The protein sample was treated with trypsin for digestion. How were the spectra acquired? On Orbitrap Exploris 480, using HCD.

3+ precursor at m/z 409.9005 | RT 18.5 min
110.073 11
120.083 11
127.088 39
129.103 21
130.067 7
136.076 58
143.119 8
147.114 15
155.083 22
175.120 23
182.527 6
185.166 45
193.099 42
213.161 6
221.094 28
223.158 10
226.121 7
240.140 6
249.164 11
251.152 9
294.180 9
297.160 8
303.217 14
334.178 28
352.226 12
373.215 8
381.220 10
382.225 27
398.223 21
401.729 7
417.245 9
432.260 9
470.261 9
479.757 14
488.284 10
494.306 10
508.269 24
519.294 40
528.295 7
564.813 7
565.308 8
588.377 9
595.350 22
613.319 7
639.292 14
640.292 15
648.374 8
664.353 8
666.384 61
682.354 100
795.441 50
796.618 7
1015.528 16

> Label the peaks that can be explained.
175.12: y1 +R; 303.22: y2 +K; 432.26: y3 +E; 519.29: y4 +S; 682.35: y5 +Y; 795.44: y6 +L; 398.22: y6^2+; 479.76: y7^2+ +Y; 1015.53: y8 +G; 508.27: y8^2+; 564.81: y9^2+ +L; 213.16: b2 +VL; 664.35: y5-18; 185.17: a2; 193.10: int. GY-28; 221.09: int. GY; 334.18: int. LGY; 136.08: imm(Y)

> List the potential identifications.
{"VLGYLYSEKR": 0.99}

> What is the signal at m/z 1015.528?
m/z 1015.528 is due to y8, that is, the last 8 residues (GYLYSEKR), charge 1+.

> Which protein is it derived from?
Penicillin-binding protein (C3Y92_04585, A0A4P6HHR4, Solidesulfovibrio carbinolicus), residues 58 to 67.